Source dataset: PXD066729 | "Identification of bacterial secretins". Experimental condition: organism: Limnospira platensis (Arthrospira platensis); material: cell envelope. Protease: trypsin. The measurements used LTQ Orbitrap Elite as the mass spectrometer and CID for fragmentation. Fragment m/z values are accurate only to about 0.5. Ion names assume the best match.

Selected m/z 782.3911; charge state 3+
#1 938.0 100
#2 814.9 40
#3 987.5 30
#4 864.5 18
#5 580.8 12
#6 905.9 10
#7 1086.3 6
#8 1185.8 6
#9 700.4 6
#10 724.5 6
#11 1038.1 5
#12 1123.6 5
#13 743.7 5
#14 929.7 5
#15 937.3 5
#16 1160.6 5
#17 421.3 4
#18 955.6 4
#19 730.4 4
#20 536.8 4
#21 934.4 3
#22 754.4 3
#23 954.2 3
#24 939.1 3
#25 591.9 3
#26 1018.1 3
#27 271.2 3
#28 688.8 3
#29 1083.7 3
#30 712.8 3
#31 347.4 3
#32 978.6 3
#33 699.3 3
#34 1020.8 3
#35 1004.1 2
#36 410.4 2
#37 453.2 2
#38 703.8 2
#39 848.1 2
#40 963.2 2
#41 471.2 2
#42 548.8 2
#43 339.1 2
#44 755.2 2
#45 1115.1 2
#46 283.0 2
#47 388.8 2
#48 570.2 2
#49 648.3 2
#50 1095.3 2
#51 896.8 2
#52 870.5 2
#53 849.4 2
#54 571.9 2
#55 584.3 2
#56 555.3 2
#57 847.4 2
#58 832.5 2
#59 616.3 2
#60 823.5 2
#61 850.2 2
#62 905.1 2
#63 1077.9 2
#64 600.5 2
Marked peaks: 421.3 is y3, 648.3 is y5, 934.4 is y8, 1160.6 is y10, 580.8 is y10++, 712.8 is y12++, 814.9 is y14++, 864.5 is y15++, 938.0 is y16++, 987.5 is y17++, 1038.1 is y18++, 1123.6 is y20++, 271.2 is b3, 471.2 is b5, 536.8 is b10++, 1185.8 is b11, 905.9 is b17++, 963.2 is b18++, 453.2 is b5-H2O, 700.4 is b7-NH3
Sequence: VGNTVFVGFELPESAQNIVM[+15.9949]R + a sodium ion in place of a proton (+21.982 Da) (site open)
Confidence in the match: very likely
Source protein: Bifunctional pilus assembly protein PilQ/type II secretion pathway protein D (pilQ, A0A5M3T0T7)
Position in protein: 318-338
Neutral mass: 2344.151 Da